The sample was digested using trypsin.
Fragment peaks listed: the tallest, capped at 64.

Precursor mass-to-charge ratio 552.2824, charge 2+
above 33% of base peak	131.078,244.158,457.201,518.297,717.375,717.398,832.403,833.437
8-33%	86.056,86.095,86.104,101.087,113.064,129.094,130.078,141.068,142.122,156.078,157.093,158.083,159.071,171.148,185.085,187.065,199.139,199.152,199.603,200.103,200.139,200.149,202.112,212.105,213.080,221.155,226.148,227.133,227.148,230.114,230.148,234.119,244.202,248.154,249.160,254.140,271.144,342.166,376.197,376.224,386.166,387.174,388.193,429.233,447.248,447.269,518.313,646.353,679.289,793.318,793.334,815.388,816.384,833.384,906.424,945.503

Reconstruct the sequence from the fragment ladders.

Precursor m/z = 552.2824, charge = 2+, neutral mass = 1102.550 Da.

y ions, from the C-terminus, starting at water plus a proton (19.018):
y2 248.154: +229.136 = a gap (could be K + T, in either order)
y3 376.224: +128.070 = Q
y4 447.248: +71.024 = A
y5 518.297: +71.049 = A
y6 646.353: +128.056 = Q
y7 717.398: +71.045 = A
y9 945.503: +228.105 = a gap (could be D + L/I, or E + V, or M + P, or N + N, in either order)
Last y -> MH+ (whole peptide): 158.05 = T with the terminal +57.02

Starting from a proton (1.007), the b series reads from the N-terminus:
b1 159.071: +158.064 = T with the terminal +57.02
b3 387.174: +228.103 = a gap (could be D + L/I, or E + V, or M + P, or N + N, in either order)

What the steps support is [Carbamidomethyl]-T[228.103]AQAAQ[229.136]; they leave the rest open.

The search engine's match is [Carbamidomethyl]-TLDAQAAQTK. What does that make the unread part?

LD weighs 228.111, for the gap of 228.103.
TK weighs 229.143, for the gap of 229.136.
Peptide mass: 1102.562 Da (calculated).

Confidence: highly likely, 85%
Fragment matches: 248.154 -> y2 | 376.224 -> y3 | 447.248 -> y4 | 518.297 -> y5 | 646.353 -> y6 | 717.398 -> y7 | 832.403 -> y8 | 945.503 -> y9 | 159.071 -> b1 | 387.174 -> b3 | 230.148 -> y2-18 | 429.233 -> y4-18 | 815.388 -> y8-17 | 254.140 -> b2-18 | 131.078 -> a1 | 244.158 -> a2 | 386.166 -> internal DAQA | 86.095 -> imm L/I | 816.384 -> y8-17 13C